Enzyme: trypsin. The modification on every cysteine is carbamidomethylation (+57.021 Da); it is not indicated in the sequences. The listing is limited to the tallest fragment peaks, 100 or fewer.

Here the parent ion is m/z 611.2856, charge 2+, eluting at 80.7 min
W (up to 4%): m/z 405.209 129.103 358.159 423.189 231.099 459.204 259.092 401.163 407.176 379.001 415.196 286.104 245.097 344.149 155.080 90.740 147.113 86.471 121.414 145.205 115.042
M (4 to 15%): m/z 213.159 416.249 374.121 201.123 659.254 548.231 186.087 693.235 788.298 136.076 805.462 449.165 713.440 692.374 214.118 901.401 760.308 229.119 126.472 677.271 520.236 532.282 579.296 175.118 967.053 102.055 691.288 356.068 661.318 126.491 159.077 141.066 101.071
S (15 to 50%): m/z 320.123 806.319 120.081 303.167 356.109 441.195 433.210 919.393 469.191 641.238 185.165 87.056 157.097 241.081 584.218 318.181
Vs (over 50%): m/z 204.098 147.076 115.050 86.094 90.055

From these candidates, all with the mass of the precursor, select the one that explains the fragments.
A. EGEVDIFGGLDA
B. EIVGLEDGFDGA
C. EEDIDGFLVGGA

Pick C, EEDIDGFLVGGA. Matches among the b and y ions: 2 for A, 2 for B and 9 for C.

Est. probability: 99%
Fragment assignments: internal GG-28 (87.056) | y1 (90.055) | a1 (102.055) | internal GG (115.050) | imm F (120.081) | internal VG-28 (129.103) | y2 (147.076) | internal VG (157.097) | internal LV-28 (185.165) | y3-18 (186.087) | internal DI-28 (201.123) | y3 (204.098) | internal LV (213.159) | internal VGG (214.118) | internal DI (229.119) | a2 (231.099) | b2-18 (241.081) | b2 (259.092) | y4 (303.167) | internal GFL (318.181) | internal DGF (320.123) | b3-18 (356.109) | internal EDI (358.159) | b3 (374.121) | internal DIDG (401.163) | y5 (416.249) | internal IDGF (433.210) | b4-18 (469.191) | b5-18 (584.218) | b6-18 (641.238) | b6 (659.254) | b7 (806.319) | b8-18 (901.401)